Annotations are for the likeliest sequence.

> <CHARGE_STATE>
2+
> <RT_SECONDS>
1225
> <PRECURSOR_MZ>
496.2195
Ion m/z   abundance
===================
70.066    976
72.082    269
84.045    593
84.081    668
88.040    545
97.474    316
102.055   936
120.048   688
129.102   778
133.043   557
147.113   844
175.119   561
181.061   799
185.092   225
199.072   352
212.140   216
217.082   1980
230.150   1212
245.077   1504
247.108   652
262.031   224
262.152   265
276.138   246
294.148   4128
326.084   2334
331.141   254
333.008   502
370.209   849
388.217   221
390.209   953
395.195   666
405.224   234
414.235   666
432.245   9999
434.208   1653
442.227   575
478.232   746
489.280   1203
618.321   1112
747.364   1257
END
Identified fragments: [(175.12, "y1 +R"), (262.15, "y2 +S"), (390.21, "y3 +Q"), (489.28, "y4 +V"), (618.32, "y5 +E"), (747.36, "y6 +E"), (245.08, "b2 +DE"), (88.04, "a1"), (217.08, "a2"), (72.08, "imm(V)"), (84.05, "imm(E-H2O)"), (102.06, "imm(E)")]
Call: DEEEVQSR
Reliability: 99%
Not ruled out: none close
Theoretical neutral mass: 990.4254 Da; Precursor mass error: -1.0 ppm; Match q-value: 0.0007; Protein match: Transient receptor potential cation channel subfamily M member 3 (Trpm3, J9SQF3); Position in protein: 870-877; Organism: Mus musculus; Observed mass: 990.424 Da; Residues the ladder does not order: D1-E2

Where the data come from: The origin of the sample is Mus musculus. Experimental condition: genotype: wild type. The protein sample was treated with trypsin for digestion. The mass spectrometer used was Q Exactive Plus, with HCD as the fragmentation method.